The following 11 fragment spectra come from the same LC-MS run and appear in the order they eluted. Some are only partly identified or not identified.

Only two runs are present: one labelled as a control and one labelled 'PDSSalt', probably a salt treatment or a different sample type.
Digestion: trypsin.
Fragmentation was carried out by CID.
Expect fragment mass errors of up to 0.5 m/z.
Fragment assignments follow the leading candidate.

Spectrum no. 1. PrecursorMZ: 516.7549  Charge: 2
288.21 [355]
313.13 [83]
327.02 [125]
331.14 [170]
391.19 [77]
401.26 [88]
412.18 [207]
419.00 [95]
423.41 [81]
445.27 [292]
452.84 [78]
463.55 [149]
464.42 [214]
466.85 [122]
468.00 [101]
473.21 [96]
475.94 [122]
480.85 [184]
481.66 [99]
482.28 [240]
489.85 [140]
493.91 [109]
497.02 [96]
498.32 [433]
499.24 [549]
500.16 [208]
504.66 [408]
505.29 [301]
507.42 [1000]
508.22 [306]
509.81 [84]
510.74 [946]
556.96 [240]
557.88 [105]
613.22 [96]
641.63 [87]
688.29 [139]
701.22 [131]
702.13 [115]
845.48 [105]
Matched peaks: none
ID: no reliable match

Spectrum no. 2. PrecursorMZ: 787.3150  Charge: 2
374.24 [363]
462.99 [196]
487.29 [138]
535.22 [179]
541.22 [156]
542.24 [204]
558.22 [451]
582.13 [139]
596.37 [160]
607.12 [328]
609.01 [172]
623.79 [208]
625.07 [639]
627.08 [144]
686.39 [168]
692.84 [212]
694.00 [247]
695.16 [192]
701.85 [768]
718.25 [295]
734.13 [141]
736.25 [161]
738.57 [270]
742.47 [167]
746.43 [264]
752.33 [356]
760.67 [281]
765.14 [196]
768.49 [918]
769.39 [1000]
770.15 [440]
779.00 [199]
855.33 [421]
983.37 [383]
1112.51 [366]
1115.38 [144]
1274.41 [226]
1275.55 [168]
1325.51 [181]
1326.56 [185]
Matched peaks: y4 at 535.22; y6 +C(cam)C(cam) at 855.33; y7 +Q at 983.37; y9 +C(cam)M at 1274.41; y10^2+ +Q at 701.85; b6 at 718.25; y10-H2O^2+ at 692.84; y11-H2O^2+ at 742.47; y9 13C at 1275.55
ID: AVQC(cam)MQC(cam)C(cam)C(cam)VTR via the M+1 peak - 0.99
Monoisotopic mass: 1571.6135 Da; Backbone bonds with an ion: 5 of 11

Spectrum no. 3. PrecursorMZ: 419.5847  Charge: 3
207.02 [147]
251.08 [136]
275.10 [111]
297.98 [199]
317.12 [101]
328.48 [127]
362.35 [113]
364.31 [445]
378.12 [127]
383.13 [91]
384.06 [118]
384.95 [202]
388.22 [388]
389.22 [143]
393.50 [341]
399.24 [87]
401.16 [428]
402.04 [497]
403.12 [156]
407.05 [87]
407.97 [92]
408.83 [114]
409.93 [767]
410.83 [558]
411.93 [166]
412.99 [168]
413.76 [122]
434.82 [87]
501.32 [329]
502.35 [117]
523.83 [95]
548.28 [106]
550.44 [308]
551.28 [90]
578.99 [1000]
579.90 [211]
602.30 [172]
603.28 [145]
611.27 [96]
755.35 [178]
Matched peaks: y3 +AVK at 317.12; y4 +A at 388.22; y5 +L at 501.32; y10^2+ at 550.44; y11^2+ +G at 578.99; b7 at 755.35; b7^2+ at 378.12; b8^2+ +L at 434.82; y4 13C at 389.22; y5 13C at 502.35
ID: VGLRDDVLAAVK via the M+1 peak - 0.99
Monoisotopic mass: 1254.7296 Da; Backbone bonds with an ion: 5 of 11

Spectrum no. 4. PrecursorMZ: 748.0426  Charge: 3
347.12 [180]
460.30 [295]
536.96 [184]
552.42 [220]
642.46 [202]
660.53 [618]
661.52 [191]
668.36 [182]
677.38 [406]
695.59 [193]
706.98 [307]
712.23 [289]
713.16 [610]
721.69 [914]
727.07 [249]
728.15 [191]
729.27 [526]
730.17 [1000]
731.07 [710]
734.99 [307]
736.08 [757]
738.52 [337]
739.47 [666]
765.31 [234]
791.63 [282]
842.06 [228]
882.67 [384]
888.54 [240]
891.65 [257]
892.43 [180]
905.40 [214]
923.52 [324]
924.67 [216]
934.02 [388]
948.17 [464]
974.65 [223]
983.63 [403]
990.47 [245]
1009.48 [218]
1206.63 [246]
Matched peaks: y3 +ATR at 347.12; y4 +L at 460.30; y6 +TV at 660.53; y8 +DI at 888.54; y11 +SC(cam)A at 1206.63; b14^2+ at 677.38; b15^2+ +D at 734.99; b16^2+ +I at 791.63; b17^2+ +T at 842.06; b18^2+ +V at 891.65; b19^2+ +L at 948.17; b20^2+ +A at 983.63; b14-H2O^2+ at 668.36; b18-H2O^2+ at 882.67; b20-H2O^2+ at 974.65; y6 13C at 661.52
ID: AAVHAAC(cam)GPTVSC(cam)ADITVLATR via the M+1 peak - 0.90
Monoisotopic mass: 2240.1042 Da; Backbone bonds with an ion: 8 of 21

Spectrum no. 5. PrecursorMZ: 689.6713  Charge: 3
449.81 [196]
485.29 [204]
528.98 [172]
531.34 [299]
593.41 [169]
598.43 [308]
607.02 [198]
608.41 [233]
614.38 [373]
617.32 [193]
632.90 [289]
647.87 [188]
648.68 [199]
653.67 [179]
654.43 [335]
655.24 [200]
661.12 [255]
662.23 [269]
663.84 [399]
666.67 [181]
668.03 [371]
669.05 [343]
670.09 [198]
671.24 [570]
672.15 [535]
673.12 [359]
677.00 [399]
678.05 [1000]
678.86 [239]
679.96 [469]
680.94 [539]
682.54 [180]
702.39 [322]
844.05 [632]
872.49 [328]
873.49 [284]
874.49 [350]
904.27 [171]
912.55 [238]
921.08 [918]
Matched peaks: none
ID: unassigned

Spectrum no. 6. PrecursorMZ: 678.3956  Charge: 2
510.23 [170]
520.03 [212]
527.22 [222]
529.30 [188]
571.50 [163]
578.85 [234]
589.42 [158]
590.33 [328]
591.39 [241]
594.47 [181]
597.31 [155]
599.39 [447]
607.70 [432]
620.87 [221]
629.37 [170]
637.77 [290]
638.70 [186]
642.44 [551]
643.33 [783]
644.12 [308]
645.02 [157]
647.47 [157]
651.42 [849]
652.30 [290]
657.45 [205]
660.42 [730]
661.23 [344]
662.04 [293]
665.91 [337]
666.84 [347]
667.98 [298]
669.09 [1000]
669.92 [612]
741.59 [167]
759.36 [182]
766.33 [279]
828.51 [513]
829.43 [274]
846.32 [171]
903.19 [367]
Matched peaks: y4 at 529.30; y5 +L at 642.44; y6 +V at 741.59; y7 +S at 828.51; b5 at 527.22; b5-NH3 at 510.23; b6-NH3 at 597.31; prec-H2O^2+ at 669.09; y7 13C at 829.43
ID: ANNNLSVLQLLR via the M+1 peak - 0.70; else something unlisted - 0.30

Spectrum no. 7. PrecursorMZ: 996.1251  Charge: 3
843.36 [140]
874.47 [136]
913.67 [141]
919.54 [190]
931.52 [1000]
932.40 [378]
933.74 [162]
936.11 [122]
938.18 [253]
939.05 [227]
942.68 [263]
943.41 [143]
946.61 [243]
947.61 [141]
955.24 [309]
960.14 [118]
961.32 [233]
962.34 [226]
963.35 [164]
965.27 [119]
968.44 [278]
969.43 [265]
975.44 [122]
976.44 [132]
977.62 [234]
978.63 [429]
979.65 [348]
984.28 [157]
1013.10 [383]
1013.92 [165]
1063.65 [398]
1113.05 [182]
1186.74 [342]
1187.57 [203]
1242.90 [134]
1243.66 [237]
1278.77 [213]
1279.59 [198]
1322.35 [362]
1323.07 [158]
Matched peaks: y16^2+ at 931.52; y17^2+ +Y at 1013.10; y18^2+ +T at 1063.65; y19^2+ +V at 1113.05; y20^2+ +M(ox) at 1186.74; y22^2+ +AL at 1278.77; y23^2+ +S at 1322.35; b9 at 961.32; b17^2+ at 933.74; b9-H2O at 943.41
ID: DNLSALM(ox)VTYPSTHGVYEEGIDEIC(cam)R via the M+1 peak - 0.90
Monoisotopic mass: 2984.3532 Da; Backbone bonds with an ion: 8 of 25

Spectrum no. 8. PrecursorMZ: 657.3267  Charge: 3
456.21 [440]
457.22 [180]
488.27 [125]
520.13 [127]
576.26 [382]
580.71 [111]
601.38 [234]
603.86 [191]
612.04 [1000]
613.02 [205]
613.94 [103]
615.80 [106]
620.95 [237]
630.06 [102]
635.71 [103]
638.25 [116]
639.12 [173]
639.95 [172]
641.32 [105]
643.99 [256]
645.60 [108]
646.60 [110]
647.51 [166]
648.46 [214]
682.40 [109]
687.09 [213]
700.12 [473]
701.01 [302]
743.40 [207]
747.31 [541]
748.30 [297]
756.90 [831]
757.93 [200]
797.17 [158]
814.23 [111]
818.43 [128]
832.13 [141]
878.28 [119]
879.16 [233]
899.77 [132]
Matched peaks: y5 at 747.31; b11^2+ at 612.04; y9^2+ or b10^2+ at 576.26; y6 or b7 at 818.43; y5 13C at 748.30
ID: DHPELLLLGYAPWC(cam)ER via the M+1 peak - 0.25; else something unlisted - 0.75

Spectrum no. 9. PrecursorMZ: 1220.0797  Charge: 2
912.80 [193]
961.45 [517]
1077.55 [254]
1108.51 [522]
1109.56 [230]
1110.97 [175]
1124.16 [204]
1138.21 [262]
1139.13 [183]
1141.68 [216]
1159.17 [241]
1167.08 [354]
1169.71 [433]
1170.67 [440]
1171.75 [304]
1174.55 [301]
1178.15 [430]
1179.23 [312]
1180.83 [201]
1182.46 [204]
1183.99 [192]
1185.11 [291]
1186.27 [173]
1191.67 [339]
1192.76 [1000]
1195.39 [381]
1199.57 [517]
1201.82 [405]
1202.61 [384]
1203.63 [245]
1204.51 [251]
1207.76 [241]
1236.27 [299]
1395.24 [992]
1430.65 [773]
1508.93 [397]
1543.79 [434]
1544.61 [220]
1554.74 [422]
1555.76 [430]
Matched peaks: y8 at 961.45; y9 +F at 1108.51; y10 +V at 1207.76; y13 +PYS at 1554.74; y9 13C at 1109.56; y13 13C at 1555.76
ID: IYSAFGSSAPYSVFPDAQPFMR via the M+1 peak - 0.60; else LIDC(cam)AYPC(cam)DKTC(cam)HNLVFRR via the M+1 peak - 0.10; else something unlisted - 0.30
The fragments do not clearly separate these candidates.

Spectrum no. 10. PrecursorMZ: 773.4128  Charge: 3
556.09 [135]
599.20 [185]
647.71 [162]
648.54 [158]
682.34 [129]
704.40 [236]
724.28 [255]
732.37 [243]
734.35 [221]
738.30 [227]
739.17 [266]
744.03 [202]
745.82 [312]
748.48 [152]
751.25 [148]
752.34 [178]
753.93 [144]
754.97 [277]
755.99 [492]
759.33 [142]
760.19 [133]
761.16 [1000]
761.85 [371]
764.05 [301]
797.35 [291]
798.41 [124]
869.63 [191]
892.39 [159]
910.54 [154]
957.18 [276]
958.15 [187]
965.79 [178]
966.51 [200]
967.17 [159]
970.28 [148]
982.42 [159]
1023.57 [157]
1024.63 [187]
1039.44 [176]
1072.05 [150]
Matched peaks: y5 at 682.34; y8 +NAD at 982.42; y9 +G at 1039.44; y12^2+ +VGV at 647.71; y13^2+ +I at 704.40; b9 at 910.54; b10 +I at 1023.57; b21^2+ at 1072.05; b16^2+ or y14^2+ at 761.16; y6 or b8 at 797.35
ID: ASDLPLSILIVGVGNADFTQMR via the M+1 peak - 0.90
Monoisotopic mass: 2316.2148 Da; Backbone bonds with an ion: 6 of 21

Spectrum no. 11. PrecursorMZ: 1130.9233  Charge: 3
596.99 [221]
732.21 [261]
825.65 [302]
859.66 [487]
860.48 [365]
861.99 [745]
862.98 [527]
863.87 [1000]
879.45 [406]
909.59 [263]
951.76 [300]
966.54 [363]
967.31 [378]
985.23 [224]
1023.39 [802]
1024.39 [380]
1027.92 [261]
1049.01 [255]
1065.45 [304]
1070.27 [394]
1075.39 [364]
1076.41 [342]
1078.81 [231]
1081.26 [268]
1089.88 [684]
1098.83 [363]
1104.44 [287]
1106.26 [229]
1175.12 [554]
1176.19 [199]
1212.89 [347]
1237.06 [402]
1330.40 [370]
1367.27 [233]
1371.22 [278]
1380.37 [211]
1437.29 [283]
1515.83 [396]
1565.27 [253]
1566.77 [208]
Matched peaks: y8 at 732.21; y9 +F at 879.45; y10 +S at 966.54; y11 +G at 1023.39; b21^2+ at 1049.01; b25^2+ at 1212.89; b28^2+ +SFT at 1380.37; b30^2+ +GG at 1437.29; b33^2+ +ALA at 1565.27; b24-H2O^2+ at 1175.12; b28-H2O^2+ at 1371.22; y11 13C at 1024.39
ID: DLGIAENAVLQGWVVSTTLAGATVGSFTGGALADK via the M+1 peak - 0.50; else DLGIAEN(deam)AVLQGWVVSTTLAGATVGSFTGGALADK - 0.05; else something unlisted - 0.45
Deamidation and a 13C precursor both add about 1 Da.